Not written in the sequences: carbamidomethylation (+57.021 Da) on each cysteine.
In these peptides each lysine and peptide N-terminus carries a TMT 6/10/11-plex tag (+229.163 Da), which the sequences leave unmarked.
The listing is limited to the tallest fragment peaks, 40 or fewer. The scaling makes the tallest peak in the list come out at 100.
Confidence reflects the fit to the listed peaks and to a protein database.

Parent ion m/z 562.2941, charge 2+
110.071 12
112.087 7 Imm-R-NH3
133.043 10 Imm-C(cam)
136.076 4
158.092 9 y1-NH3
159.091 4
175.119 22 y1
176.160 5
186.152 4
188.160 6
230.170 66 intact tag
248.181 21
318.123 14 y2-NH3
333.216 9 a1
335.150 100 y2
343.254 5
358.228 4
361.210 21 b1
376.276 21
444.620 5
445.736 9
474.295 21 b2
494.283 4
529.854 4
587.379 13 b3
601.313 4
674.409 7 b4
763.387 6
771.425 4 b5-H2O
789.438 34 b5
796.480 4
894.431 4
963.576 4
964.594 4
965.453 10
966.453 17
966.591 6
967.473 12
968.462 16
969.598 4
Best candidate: MLLSDCR 0.99
Modifications: only the fixed ones; Formula: C43[13C]4H83N12[15N]O14S2; Precursor mass error: +0.7 ppm; Backbone bonds with an ion: 6 of 6; Source protein: Leucine-rich PPR motif-containing protein, mitochondrial (Lrpprc, Q5SGE0); Taxon: Rattus norvegicus; Measured neutral mass: 1122.574 Da; Residues whose order the peaks leave open: none

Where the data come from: The sample comes from Rattus norvegicus. Experimental condition: strain: INS-1E; material: cell lysate; medium: Krebs-Ringer bicarbonate HEPES buffer; multiplexed conditions: high glucose 16.7 mM and low glucose 2.5 mM at 5, 30 and 60 min. Digestion protease: trypsin. Which instrument? LTQ Orbitrap Elite.